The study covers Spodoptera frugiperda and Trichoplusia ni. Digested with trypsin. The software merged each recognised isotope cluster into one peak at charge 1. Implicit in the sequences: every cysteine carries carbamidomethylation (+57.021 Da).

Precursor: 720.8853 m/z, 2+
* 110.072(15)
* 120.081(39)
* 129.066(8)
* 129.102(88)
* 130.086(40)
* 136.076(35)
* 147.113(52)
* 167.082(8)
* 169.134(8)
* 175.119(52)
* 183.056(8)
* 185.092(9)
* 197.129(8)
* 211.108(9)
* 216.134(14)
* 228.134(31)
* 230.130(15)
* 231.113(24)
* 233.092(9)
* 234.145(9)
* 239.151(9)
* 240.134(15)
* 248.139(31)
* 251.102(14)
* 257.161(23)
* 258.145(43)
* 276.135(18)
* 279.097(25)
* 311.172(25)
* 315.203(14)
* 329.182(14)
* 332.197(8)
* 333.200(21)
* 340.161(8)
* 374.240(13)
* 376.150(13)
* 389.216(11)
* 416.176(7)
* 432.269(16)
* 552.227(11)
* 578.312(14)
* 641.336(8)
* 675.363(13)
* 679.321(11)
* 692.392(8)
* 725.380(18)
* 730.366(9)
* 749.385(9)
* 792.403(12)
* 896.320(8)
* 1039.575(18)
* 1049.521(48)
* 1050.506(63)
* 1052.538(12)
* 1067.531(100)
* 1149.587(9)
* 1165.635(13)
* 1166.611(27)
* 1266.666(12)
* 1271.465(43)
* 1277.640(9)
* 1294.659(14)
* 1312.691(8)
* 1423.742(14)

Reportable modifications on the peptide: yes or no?
No.

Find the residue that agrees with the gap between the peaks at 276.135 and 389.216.
Measured gap 113.081 versus residue mass 113.084: a match to leucine or isoleucine (L/I).

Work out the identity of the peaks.
147.11 (y1+); 374.24 (y3+); 749.39 (y6+); 1052.54 (y8+); 1165.64 (y9+); 1312.69 (y10+); 276.14 (b2+); 389.22 (b3+); 692.39 (b5+); 1067.53 (b8+); 1166.61 (b9+); 1294.66 (b10+); 129.10 (y1-H2O+); 130.09 (y1-NH3+); 257.16 (y2-H2O+); 258.15 (y2-NH3+); 675.36 (b5-NH3+); 1049.52 (b8-H2O+); 1050.51 (b8-NH3+); 1149.59 (b9-NH3+); 1277.64 (b10-NH3+); 248.14 (a2+); 1266.67 (a10+); 228.13 (internal VQ); 251.10 (internal YD-CO); 279.10 (internal YD); 376.15 (internal PYD); 120.08 (imm. F); 136.08 (imm. Y)

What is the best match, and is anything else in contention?
QFLFRPYDVQK [99%]